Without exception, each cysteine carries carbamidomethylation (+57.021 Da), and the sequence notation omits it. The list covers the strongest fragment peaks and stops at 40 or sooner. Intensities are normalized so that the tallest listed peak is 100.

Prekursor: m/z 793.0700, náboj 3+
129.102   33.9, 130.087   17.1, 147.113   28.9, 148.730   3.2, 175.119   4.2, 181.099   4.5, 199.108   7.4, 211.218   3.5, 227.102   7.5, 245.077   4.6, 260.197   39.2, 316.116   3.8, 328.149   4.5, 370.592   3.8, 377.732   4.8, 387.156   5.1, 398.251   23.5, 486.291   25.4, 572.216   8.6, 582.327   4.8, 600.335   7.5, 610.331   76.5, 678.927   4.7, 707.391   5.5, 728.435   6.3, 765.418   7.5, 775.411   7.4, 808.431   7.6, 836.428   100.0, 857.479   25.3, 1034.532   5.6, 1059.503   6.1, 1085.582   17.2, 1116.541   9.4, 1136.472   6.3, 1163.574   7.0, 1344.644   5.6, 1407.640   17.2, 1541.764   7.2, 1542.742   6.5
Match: RLQPDPEPTEEDIEKNPELK
Probability correct: 99%
PTMs: none | Theoretical neutral mass: 2376.1809 Da | Precursor mass error: +3.1 ppm | Intensity explained: 87% | Cleavages seen: 14 of 19 | Protein: Lysine-specific demethylase 5C (KDM5C, P41229) | Precursor neutral mass: 2376.188 Da
Peak assignments: 129.102 -> y1-H2O+, 130.087 -> y1-NH3+, 147.113 -> y1+, 181.099 -> internal PT-H2O, 199.108 -> internal PT, 227.102 -> internal PE, 245.077 -> internal ED, 260.197 -> y2+, 328.149 -> internal EPT, 398.251 -> b3+, 486.291 -> y4+, 572.216 -> internal PTEED, 582.327 -> y5-H2O+, 600.335 -> y5+, 610.331 -> b5+, 707.391 -> b6+, 728.435 -> y6+, 808.431 -> a7+, 836.428 -> b7+, 857.479 -> y7+, 1034.532 -> b9+, 1059.503 -> b18++, 1085.582 -> y9+, 1163.574 -> b10+, 1407.640 -> b12+, 1541.764 -> y13+

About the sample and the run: The sample was obtained from Homo sapiens. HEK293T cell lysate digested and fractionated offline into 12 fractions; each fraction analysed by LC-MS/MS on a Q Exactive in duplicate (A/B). Experimental condition: strain: HEK293T; material: cells; method: Q Exactive, data-dependent MS/MS. Protein cleavage by trypsin. Fragmented using HCD.